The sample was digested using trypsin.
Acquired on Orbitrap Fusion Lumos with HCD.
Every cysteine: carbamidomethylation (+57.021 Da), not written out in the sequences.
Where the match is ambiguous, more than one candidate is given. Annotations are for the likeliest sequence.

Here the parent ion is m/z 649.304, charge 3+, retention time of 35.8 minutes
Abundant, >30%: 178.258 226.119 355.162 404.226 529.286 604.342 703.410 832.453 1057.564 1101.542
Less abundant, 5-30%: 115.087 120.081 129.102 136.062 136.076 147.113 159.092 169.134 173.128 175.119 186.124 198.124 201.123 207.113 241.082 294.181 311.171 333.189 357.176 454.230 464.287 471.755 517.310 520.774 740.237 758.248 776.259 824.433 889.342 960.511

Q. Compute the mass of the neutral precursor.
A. Take the m/z, subtract 1.00728, multiply what remains by 3, and you get 1944.890 Da.

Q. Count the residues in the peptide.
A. The peptide has 18 residues.

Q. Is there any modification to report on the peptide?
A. Negative.

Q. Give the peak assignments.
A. int(SI-CO) at 173.128, y1 at 175.119, int(PQ-CO) at 198.124, int(SI) at 201.123, int(PQ) at 226.119, b2-H2O at 241.082, y3 at 333.189, int(PQE) at 355.162, int(QEV) at 357.176, y4 at 404.226, int(PQEV) at 454.230, y9-H2O 2+ at 471.755, y5 at 517.310, y10-NH3 2+ at 520.774, y10 2+ at 529.286, y6 at 604.342, y7 at 703.410, b7-H2O at 758.248, b7 at 776.259, y8 at 832.453, b8 at 889.342, y9 at 960.511, y10 at 1057.564

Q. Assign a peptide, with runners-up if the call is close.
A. EEEDDSALPQEVSIAASR
Chance of being right: 99%
Alternatives: n/a

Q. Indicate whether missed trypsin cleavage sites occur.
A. None present.

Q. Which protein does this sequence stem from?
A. E3 ubiquitin-protein ligase ZFP91 (ZFP91, Q96JP5), residues 130 to 147.

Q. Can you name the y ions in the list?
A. y1, y3, y4, y5, y6, y7, y8, y9 and y10.